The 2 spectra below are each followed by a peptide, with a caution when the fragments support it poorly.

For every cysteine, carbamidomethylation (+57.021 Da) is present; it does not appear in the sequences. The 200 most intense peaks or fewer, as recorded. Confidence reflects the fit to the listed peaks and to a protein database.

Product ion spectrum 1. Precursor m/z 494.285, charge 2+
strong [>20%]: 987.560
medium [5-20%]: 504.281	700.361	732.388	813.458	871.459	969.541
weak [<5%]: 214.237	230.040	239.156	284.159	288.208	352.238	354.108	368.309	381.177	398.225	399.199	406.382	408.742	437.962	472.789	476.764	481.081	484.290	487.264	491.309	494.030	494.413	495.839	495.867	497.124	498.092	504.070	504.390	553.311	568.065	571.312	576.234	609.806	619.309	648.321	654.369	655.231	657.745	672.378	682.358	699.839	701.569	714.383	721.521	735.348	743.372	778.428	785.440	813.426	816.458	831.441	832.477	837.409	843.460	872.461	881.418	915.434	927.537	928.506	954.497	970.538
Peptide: VRLDSELR (99%)
Elemental formula: C41H74N14O14
Calculated monoisotopic mass: 986.5509 Da
Bond coverage: 6 of 7
Fragment annotation:
288.208	y2
504.281	y4
619.309	y5
732.388	y6
484.290	b4
571.312	b5
700.361	b6
813.458	b7
714.383	y6-18
871.459	y7-17
352.238	b3-17
553.311	b5-18
682.358	b6-18
398.225	b7-18^2
987.560	precursor
872.461	y7-17 M+1

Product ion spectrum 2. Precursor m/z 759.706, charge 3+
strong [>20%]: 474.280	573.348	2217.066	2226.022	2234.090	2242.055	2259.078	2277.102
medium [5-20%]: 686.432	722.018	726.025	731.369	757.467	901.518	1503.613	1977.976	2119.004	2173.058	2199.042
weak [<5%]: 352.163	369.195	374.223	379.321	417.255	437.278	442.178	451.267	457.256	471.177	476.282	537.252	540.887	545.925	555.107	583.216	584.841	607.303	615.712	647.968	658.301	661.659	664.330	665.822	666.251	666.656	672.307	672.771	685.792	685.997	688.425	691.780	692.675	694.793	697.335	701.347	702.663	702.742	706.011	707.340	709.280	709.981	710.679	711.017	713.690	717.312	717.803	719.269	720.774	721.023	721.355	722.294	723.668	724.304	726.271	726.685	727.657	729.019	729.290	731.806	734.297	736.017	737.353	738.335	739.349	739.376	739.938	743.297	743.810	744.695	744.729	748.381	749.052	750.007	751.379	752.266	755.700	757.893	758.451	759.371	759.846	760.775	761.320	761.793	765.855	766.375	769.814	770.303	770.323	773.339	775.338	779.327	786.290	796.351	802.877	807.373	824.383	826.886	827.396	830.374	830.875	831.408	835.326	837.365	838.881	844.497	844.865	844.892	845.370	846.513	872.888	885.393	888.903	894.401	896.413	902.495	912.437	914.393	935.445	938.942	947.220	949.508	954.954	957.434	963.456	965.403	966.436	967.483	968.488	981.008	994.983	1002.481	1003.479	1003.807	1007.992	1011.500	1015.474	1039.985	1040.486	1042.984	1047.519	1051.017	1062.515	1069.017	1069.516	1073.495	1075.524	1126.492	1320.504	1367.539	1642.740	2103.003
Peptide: not identified

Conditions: Sample origin: Homo sapiens. For digestion, trypsin was used. These are CID spectra acquired on timsTOF Pro.